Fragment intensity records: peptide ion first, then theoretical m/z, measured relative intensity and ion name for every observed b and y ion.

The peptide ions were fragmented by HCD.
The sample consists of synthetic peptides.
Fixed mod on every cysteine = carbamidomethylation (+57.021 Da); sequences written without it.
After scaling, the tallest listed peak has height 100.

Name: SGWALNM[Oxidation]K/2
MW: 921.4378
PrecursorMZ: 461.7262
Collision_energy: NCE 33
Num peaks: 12
145.061 18 b2
147.113 25 y1
294.148 33 y2
331.140 36 b3
389.699 2 y6^2+
402.177 15 b4
408.191 43 y3
418.210 2 y7^2+
521.275 46 y4
592.312 100 y5
778.392 8 y6
835.413 3 y7

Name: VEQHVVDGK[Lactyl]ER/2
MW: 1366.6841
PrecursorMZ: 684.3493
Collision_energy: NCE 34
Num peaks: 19
175.119 20 y1
229.118 12 b2
304.162 5 y2
357.177 8 b3
494.236 30 b4
506.265 34 y8^2+
561.299 69 y4
570.294 4 y9^2+
593.304 20 b5
634.815 7 y10^2+
676.326 43 y5
692.373 6 b6
775.394 100 y6
807.400 6 b7
874.463 79 y7
1011.522 43 y8
1064.537 2 b9
1139.580 10 y9
1268.623 2 y10

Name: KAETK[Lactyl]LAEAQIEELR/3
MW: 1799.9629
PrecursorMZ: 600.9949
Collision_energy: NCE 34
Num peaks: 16
175.119 100 y1
200.139 8 b2
288.203 31 y2
329.182 24 b3
417.246 27 y3
546.288 63 y4
630.346 39 b5
659.372 77 y5
743.430 51 b6
787.431 31 y6
814.467 42 b7
858.468 27 y7
943.509 22 b8
987.511 14 y8
1014.547 18 b9
1142.605 17 b10

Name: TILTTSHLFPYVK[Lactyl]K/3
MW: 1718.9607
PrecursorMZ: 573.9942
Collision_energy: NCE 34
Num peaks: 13
147.113 49 y1
215.139 90 b2
328.223 10 b3
347.229 100 y2
446.297 24 y3
595.832 14 y9^2+
696.880 17 y11^2+
706.413 75 y5
753.422 48 y12^2+
754.409 12 b7
787.435 46 b13^2+
853.482 76 y6
966.566 32 y7

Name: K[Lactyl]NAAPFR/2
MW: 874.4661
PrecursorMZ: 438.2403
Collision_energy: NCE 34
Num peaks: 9
175.119 76 y1
315.166 29 b2
322.187 6 y2
338.182 3 y6^2+
386.203 23 b3
419.240 57 y3
490.277 35 y4
561.314 100 y5
675.357 95 y6

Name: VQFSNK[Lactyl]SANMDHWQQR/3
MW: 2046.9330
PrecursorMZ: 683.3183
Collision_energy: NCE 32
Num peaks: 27
175.119 27 y1
228.134 100 b2
303.178 23 y2
375.203 8 b3
377.691 7 y5^2+
431.236 25 y3
432.217 4 b7^2+
435.204 9 y6^2+
557.746 7 y8^2+
593.265 19 y9^2+
617.315 20 y4
636.781 40 y10^2+
736.839 16 y11^2+
754.374 23 y5
776.394 1 b6
793.860 20 y12^2+
837.376 37 y13^2+
863.426 1 b7
869.401 18 y6
910.910 56 y14^2+
934.463 1 b8
974.940 1 y15^2+
1000.442 11 y7
1114.485 10 y8
1185.522 19 y9
1272.554 20 y10
1472.670 2 y11